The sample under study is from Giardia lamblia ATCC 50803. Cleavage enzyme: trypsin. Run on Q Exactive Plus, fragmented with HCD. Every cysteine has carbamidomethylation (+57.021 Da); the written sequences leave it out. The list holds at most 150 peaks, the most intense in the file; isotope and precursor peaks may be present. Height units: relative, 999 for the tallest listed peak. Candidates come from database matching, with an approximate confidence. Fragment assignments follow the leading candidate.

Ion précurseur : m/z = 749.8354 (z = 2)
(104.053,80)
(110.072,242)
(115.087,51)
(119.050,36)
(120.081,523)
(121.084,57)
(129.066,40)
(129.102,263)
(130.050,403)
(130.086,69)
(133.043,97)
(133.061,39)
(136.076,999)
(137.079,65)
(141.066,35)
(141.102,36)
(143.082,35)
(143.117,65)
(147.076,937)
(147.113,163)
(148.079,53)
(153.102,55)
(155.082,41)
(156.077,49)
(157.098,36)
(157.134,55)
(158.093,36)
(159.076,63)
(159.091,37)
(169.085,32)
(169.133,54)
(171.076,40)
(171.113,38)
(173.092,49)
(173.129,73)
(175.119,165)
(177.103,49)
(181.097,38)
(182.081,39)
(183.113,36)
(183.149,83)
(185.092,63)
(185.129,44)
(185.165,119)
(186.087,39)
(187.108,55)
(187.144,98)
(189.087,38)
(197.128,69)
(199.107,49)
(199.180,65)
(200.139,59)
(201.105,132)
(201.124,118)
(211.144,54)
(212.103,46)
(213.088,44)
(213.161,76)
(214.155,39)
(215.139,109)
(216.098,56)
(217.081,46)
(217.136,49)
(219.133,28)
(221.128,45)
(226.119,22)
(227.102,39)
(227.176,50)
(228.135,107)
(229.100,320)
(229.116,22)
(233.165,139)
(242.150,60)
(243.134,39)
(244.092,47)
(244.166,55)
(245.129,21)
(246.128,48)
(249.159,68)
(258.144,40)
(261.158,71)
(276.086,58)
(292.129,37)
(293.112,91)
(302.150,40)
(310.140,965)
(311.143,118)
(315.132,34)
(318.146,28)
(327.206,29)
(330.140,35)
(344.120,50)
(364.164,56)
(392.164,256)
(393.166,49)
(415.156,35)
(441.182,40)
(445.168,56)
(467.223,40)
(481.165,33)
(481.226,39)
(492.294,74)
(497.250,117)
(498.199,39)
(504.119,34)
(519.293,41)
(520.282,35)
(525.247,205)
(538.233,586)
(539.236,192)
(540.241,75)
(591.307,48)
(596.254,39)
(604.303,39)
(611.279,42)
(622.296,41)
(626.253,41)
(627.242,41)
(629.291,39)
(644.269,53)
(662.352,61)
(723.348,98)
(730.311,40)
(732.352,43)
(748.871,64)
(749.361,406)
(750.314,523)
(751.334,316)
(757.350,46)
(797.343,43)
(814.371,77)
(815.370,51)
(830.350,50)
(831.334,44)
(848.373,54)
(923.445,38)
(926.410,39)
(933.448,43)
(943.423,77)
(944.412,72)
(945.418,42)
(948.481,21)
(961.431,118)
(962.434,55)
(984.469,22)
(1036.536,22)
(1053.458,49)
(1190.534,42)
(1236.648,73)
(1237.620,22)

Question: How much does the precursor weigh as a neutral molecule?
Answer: Computed: 1497.656 Da. Method: (m/z − 1.00728) × 2.

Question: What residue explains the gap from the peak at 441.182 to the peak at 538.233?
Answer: A gap of 97.051 fits proline (P), residue mass 97.053.

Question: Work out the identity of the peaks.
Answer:
104.053 → immonium M
120.081 → immonium F
121.084 → immonium F isotope
129.066 → y1-H2O
130.050 → y1-NH3
136.076 → immonium Y
137.079 → immonium Y isotope
141.066 → int(TG-H2O)
147.076 → y1
148.079 → y1 isotope
158.093 → int(QG-CO)
159.076 → int(TG)
186.087 → int(QG)
187.144 → a2
197.128 → b2-H2O
201.105 → int(PM-CO)
215.139 → b2
216.098 → int(TGG)
217.136 → int(FP-CO)
229.100 → int(PM)
244.166 → a3
245.129 → int(FP)
292.129 → y2-H2O
293.112 → y2-NH3
302.150 → int(GFP)
310.140 → y2
311.143 → y2 isotope
315.132 → int(DAQ)
330.140 → int(TGGN)
344.120 → int(GGND)
392.164 → int(PMY)
393.166 → int(PMY) isotope
441.182 → y3
538.233 → y4
539.236 → int(FPMY)
540.241 → int(FPMY) isotope
611.279 → b7-H2O
629.291 → b7
757.350 → b8
797.343 → b9-NH3
814.371 → b9
815.370 → b9 isotope
933.448 → a10
943.423 → b10-H2O
944.412 → b10-NH3
945.418 → b10-NH3 isotope
961.431 → b10
962.434 → b10 isotope

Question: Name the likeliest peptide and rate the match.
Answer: ITGGNDAQGFPMYQ
Confidence in the match: confident

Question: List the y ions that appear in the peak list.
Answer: y1, y2, y3 and y4.

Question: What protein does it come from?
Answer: 40S ribosomal protein S6 (GL50803_0014620, A8B6L8, Giardia intestinalis), residues 58 to 71.

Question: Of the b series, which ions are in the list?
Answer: b2, b7, b8, b9 and b10.